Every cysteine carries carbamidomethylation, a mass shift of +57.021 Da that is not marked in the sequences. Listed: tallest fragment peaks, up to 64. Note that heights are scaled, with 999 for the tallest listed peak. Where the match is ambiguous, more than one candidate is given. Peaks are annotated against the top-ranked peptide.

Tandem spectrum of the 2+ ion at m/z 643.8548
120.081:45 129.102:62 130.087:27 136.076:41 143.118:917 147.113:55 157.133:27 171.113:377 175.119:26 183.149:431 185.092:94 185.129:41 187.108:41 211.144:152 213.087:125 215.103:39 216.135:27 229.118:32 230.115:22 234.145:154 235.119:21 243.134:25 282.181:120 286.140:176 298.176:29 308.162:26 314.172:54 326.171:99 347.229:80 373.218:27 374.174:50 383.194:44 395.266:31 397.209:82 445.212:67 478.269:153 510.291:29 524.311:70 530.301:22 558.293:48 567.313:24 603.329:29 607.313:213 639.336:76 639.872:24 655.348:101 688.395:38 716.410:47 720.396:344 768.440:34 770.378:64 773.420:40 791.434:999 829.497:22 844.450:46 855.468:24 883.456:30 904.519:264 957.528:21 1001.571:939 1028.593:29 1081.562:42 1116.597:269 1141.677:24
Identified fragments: {"147.113": "y1", "234.145": "y2", "347.229": "y3", "478.269": "y4", "607.313": "y5", "720.396": "y6", "791.434": "y7", "904.519": "y8", "1001.571": "y9", "1116.597": "y10", "171.113": "b2", "286.140": "b3", "383.194": "b4", "567.313": "b6", "129.102": "y1-H2O", "130.087": "y1-NH3", "216.135": "y2-H2O", "773.420": "y7-H2O", "143.118": "a2", "157.133": "internal-IA-CO", "183.149": "internal-PI-CO", "185.092": "internal-DP-CO", "185.129": "internal-IA", "211.144": "internal-PI", "213.087": "internal-DP", "229.118": "internal-ID", "243.134": "internal-LE", "282.181": "internal-PIA", "314.172": "internal-ALE", "326.171": "internal-IDP", "374.174": "internal-LEM", "395.266": "internal-PIAL", "397.209": "internal-DPIA", "445.212": "internal-ALEM", "524.311": "internal-PIALE", "655.348": "internal-PIALEM"}
Assignment: GIDPIALEMLSK (99%)
Modifications: none; Elemental formula: C57H99N13O18S; Precursor error: -0.1 ppm; Share of listed intensity explained: 88%; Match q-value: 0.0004; Taxon: Trypanosoma brucei; Order not shown by the fragments: G1-I2

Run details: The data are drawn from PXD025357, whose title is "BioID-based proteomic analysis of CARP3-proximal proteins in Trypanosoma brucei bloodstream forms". The sample was prepared from Trypanosoma brucei. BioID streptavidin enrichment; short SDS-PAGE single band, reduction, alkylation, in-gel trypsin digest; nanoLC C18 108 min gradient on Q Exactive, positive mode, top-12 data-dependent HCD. Experimental condition: material: cells; time: bloodstream form. Proteolysis: trypsin. The instrument in this experiment was Q Exactive. Fragment peaks have been charge-reduced to 1+ wherever their charge could be determined.